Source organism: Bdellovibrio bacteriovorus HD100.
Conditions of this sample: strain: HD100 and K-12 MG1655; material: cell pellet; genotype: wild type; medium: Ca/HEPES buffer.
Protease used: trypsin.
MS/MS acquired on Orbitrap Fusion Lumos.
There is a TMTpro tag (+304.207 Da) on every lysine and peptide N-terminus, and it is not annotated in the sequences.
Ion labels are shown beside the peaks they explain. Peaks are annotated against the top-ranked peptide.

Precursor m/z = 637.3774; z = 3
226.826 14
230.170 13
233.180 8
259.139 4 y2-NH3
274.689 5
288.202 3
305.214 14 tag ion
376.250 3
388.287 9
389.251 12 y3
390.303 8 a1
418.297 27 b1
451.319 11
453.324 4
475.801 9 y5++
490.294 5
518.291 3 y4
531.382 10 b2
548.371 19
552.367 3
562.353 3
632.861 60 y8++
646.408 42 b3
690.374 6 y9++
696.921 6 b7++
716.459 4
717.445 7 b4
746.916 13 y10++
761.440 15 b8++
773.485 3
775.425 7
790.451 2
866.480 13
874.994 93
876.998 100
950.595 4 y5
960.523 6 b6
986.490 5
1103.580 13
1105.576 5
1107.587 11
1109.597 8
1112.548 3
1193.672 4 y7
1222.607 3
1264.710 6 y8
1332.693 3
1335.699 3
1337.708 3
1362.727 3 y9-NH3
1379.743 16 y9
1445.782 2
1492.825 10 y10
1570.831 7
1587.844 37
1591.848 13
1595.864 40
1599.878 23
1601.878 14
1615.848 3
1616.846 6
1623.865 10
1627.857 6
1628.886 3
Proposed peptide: LIDANEKELTR [almost certain]
Modified residues: only the fixed ones
Calculated mass: 1909.1130 Da
Precursor error: -1.4 ppm
Explained intensity: 34%
Backbone bonds with an ion: 7 of 10
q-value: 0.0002
Order not fixed by the main ion series: N5-E6, L9-R11